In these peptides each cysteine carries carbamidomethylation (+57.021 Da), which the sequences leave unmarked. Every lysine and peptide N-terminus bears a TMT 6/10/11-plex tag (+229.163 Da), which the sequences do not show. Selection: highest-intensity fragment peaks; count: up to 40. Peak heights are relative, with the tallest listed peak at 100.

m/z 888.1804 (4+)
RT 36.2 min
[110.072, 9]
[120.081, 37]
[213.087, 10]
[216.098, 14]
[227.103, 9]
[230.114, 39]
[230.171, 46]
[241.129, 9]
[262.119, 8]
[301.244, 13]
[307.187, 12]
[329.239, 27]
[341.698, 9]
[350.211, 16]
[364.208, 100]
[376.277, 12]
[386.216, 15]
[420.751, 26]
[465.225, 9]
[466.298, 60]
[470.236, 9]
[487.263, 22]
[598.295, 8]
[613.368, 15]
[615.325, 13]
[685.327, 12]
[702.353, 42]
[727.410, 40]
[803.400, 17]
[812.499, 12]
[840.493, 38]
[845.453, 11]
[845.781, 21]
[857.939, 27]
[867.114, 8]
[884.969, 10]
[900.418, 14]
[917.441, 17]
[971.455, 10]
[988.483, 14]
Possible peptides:
* VHFNLPEDDKDM[Oxidation]EASSGSGAANTSQTRPN 0.98
Formula: C141[13C]8H235N41[15N]2O55S | Mass error: +2.3 ppm | Bonds covered: 14 of 28 | Termini: one end was not made by the enzyme | Order taken from the database: P6-D11, M12-A20, P28-N29
What each peak is:
* 110.072 = imm. H
* 120.081 = imm. F
* 213.087 = y2-NH3
* 216.098 = int. NT
* 227.103 = int. PE
* 230.114 = y2
* 230.171 = intact tag
* 262.119 = int. FN
* 301.244 = a1
* 307.187 = b3²⁺
* 329.239 = b1
* 364.208 = b4²⁺
* 386.216 = y3
* 420.751 = b5²⁺
* 466.298 = b2
* 470.236 = y4-NH3
* 487.263 = y4
* 598.295 = y5-NH3
* 613.368 = b3
* 615.325 = y5
* 685.327 = y6-NH3
* 702.353 = y6
* 727.410 = b4
* 803.400 = y7
* 812.499 = a5
* 840.493 = b5
* 884.969 = b11²⁺
* 900.418 = y8-NH3
* 917.441 = y8
* 971.455 = y9-NH3
* 988.483 = y9

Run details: The material is from Mus musculus. Muscle cryosections lysed in SDS, filter-aided digestion with trypsin, TMT10plex labelling, IPG-IEF pH 3.7-4.9 peptide fractionation; nanoLC C18 with DMSO/formic acid gradient, Q Exactive data-dependent top-5 HCD. Sample details: strain: C57BL/6 background; material: tibialis anterior muscle; health: mixed: healthy and Duchenne muscular dystrophy models; time: 16 weeks of age; multiplexed genotypes: wild type, mdx, mdx52 (3 mice each); fraction: IEF fraction 54. Protease: trypsin. Spectra were acquired by HCD fragmentation; the instrument was Q Exactive.